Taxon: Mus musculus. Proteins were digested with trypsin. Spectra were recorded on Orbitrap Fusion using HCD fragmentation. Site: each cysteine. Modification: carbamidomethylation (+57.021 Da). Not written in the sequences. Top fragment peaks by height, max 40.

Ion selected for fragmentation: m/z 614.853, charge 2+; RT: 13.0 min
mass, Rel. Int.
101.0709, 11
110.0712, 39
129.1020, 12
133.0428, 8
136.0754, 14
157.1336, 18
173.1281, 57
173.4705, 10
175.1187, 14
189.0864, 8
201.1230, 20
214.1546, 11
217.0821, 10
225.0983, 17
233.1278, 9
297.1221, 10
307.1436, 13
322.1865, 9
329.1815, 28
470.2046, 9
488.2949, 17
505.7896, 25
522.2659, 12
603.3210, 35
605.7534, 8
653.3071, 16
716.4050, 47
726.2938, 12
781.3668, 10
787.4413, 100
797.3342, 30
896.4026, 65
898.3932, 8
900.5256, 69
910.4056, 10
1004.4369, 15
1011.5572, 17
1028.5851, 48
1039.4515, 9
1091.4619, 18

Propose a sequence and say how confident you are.
1. TVQLALDK(+114.04)AR (0.99)

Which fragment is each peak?
101.0709 -> imm. Q, 173.1281 -> a2, 175.1187 -> y1, 201.1230 -> b2, 329.1815 -> b3, 488.2949 -> y3, 505.7896 -> y8-H2O++, 603.3210 -> y4, 716.4050 -> y5, 787.4413 -> y6, 900.5256 -> y7, 1011.5572 -> y8-NH3, 1028.5851 -> y8

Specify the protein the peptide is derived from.
Bile salt export pump (Abcb11, Q9QY30), residues 1256 to 1265.

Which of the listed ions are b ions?
b2 and b3.

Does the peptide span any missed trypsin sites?
No site was missed.